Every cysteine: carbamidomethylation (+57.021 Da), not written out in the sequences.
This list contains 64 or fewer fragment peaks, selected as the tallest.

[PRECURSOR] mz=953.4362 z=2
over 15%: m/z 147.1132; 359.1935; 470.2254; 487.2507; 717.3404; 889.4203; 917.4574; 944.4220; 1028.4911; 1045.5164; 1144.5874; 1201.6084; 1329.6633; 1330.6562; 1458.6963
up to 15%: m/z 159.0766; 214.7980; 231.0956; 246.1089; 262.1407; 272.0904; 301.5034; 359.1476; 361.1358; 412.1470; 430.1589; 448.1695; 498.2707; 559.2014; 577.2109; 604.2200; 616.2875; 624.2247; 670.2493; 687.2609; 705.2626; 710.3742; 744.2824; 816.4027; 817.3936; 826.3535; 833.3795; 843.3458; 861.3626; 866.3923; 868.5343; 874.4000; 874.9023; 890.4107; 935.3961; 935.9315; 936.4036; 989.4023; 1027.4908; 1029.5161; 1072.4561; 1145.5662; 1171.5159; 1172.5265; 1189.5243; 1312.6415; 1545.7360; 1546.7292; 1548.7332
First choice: TGSN[Deamidated]SEQGVQTVTEQPDK
Estimated confidence: very high
Modifications: deamidation on N4
Elemental formula: C76H124N22O35
Matched intensity: 80%
Bonds covered: 16 of 17
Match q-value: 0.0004
Organism: Gallus gallus
Measured neutral mass: 1904.858 Da
Interpreted peaks: 147.1132: y1; 159.0766: b2; 231.0956: internal TE; 246.1089: b3; 262.1407: y2; 359.1935: y3; 361.1358: b4; 430.1589: b5-H2O; 448.1695: b5; 470.2254: y4-NH3; 487.2507: y4; 559.2014: b6-H2O; 577.2109: b6; 616.2875: y5; 687.2609: b7-H2O; 705.2626: b7; 717.3404: y6; 744.2824: b8-H2O; 816.4027: y7; 843.3458: b9-H2O; 861.3626: b9; 874.4000: y16++; 874.9023: y16++ M+1; 917.4574: y8; 944.4220: precursor-H2O++; 989.4023: b10; 1027.4908: y9-H2O; 1028.4911: y9-NH3; 1045.5164: y9; 1072.4561: b11-H2O; 1144.5874: y10; 1171.5159: b12-H2O; 1189.5243: b12; 1201.6084: y11; 1312.6415: y12-NH3; 1329.6633: y12; 1330.6562: y12 M+1; 1458.6963: y13; 1545.7360: y14; 1546.7292: y14 M+1

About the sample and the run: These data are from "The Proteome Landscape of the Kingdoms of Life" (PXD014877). The sample: organism: Gallus gallus; fraction: high-pH fraction 7. Proteolysis was carried out with trypsin. Run on Q Exactive, fragmented with HCD.